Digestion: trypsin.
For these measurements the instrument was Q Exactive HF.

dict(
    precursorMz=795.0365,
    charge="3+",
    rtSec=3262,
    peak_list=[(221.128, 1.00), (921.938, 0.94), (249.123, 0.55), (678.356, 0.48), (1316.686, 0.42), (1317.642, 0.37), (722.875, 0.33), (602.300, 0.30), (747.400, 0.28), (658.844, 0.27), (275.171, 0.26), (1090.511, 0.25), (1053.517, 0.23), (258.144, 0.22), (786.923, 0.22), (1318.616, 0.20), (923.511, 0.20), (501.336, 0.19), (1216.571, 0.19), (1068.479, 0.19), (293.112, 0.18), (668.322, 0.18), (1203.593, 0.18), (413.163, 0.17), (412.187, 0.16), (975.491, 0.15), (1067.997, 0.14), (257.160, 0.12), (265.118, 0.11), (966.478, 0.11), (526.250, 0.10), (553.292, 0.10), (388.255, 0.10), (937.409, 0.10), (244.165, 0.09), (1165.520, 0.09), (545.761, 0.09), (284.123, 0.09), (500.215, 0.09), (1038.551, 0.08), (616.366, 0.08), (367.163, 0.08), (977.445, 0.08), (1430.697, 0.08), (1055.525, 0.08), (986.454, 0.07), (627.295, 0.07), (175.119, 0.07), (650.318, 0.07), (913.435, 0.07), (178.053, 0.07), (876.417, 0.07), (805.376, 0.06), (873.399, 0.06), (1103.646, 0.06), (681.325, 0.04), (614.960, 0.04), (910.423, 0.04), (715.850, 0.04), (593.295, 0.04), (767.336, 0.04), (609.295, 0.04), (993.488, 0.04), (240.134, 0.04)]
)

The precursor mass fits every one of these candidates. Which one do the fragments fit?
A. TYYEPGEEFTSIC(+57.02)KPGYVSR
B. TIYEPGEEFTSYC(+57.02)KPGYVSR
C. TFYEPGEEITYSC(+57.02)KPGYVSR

C
The number of matched b and y ions is 4 for A, 5 for B and 14 for C.

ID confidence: confident, 99%
Explained peaks: 175.119 -> y1, 678.356 -> y6, 966.478 -> y8, 1053.517 -> y9, 1216.571 -> y10, 1317.642 -> y11, 1430.697 -> y12, 715.850 -> y12^2, 873.399 -> y15^2, 921.938 -> y16^2, 986.454 -> y17^2, 1067.997 -> y18^2, 249.123 -> b2, 412.187 -> b3, 650.318 -> y11-H2O^2, 913.435 -> y16-NH3^2, 977.445 -> y17-H2O^2, 221.128 -> a2, 265.118 -> TY internal, 284.123 -> EPG internal, 293.112 -> YE internal, 413.163 -> EPGE internal, 526.250 -> PGEEI internal, 627.295 -> PGEEIT internal